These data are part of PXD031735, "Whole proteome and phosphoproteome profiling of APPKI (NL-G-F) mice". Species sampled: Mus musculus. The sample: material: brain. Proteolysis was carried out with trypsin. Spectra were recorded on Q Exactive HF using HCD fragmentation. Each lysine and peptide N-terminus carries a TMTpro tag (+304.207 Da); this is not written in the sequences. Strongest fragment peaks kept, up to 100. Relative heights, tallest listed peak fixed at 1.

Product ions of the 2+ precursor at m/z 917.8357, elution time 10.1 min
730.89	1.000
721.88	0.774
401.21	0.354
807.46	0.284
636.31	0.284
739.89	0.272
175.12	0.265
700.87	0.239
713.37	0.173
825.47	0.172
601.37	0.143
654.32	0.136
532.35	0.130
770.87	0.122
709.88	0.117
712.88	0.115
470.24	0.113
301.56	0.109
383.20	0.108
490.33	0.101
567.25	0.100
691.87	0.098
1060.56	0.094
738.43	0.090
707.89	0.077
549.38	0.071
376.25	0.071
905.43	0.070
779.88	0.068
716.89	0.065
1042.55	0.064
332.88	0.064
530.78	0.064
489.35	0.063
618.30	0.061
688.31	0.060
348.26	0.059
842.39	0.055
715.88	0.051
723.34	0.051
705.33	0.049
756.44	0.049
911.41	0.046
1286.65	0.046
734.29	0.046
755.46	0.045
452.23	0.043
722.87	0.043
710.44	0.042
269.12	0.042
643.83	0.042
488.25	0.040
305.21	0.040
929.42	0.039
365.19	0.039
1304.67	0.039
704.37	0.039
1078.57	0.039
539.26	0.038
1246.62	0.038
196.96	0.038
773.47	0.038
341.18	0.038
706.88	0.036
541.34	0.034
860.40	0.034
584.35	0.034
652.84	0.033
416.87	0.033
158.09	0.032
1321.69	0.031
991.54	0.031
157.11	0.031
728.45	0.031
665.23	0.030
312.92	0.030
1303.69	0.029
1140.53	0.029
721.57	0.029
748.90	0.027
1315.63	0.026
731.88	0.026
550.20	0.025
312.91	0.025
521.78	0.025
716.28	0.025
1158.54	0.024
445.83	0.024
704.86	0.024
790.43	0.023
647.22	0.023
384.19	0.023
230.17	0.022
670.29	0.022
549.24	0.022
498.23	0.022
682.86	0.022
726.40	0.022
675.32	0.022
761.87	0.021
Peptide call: ARS[Phospho]HS[Phospho]PS[Phospho]S[Phospho]PER
Probability correct: 98%
Modified residues: phosphorylation on S3, phosphorylation on S5, phosphorylation on S7 and phosphorylation on S8
Theoretical neutral mass: 1833.6575 Da
Bond coverage: 4 of 10
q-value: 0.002
Taxon: Mus musculus
Fragment matches:
y1: 175.12
y3: 401.21
b1: 376.25
b2: 532.35
y1-H2O: 157.11
y1-NH3: 158.09
y3-H2O: 383.20
y3-NH3: 384.19
y4-H3PO4: 470.24
y4-H2O: 550.20
y6-H3PO4: 734.29
b3-H3PO4: 601.37
b4-H3PO4: 738.43
b5-H3PO4: 905.43
a1: 348.26
cleaved tag: 305.21